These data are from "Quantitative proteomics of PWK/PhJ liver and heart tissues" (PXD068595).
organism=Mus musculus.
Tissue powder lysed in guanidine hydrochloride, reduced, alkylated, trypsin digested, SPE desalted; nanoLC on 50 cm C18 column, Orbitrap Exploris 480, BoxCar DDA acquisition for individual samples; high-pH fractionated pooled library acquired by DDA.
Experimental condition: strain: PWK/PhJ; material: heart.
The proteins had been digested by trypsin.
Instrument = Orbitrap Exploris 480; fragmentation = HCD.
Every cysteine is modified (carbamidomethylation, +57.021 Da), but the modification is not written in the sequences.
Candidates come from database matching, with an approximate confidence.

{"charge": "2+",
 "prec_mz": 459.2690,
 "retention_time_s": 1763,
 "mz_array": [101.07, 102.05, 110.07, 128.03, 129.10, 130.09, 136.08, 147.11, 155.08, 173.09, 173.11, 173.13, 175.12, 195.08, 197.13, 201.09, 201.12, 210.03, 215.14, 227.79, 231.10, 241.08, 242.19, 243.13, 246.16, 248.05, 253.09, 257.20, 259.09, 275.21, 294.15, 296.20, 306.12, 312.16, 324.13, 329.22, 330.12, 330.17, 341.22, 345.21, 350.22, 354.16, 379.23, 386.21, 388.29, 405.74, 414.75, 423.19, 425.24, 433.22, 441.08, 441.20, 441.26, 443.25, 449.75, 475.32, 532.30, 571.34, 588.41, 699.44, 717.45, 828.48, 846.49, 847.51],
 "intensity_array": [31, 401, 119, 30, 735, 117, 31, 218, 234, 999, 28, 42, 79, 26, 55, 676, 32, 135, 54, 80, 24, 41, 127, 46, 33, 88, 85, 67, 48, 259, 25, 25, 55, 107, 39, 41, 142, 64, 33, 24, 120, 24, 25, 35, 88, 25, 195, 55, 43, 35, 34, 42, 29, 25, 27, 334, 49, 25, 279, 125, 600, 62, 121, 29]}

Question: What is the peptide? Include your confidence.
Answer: AEELSLKK
Confidence in the match: 99%

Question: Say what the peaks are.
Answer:
- y1, 147.11
- y2, 275.21
- y3, 388.29
- y4, 475.32
- y5, 588.41
- y6, 717.45
- y7, 846.49
- b2, 201.09
- b7++, 386.21
- y1-H2O, 129.10
- y1-NH3, 130.09
- y2-H2O, 257.20
- y6-H2O, 699.44
- y6-H2O++, 350.22
- y7-H2O, 828.48
- y7-H2O++, 414.75
- a2, 173.09
- int LS-CO, 173.13
- int LS, 201.12
- int EL-CO, 215.14
- int EE-CO, 231.10
- int EE-H2O, 241.08
- int LK, 242.19
- int EL, 243.13
- int EE, 259.09
- int ELS-H2O, 312.16
- int SLK, 329.22
- int ELS, 330.17
- int ELSL, 443.25
- Imm-E, 102.05

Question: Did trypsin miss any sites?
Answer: 1 skipped, after K7.

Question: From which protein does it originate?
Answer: Myomesin-1 (Myom1, Q62234), residues 230 to 237.

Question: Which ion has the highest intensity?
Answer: Identity of m/z 173.09: a2 - the first 2 residues (AE), charge 1+, minus CO.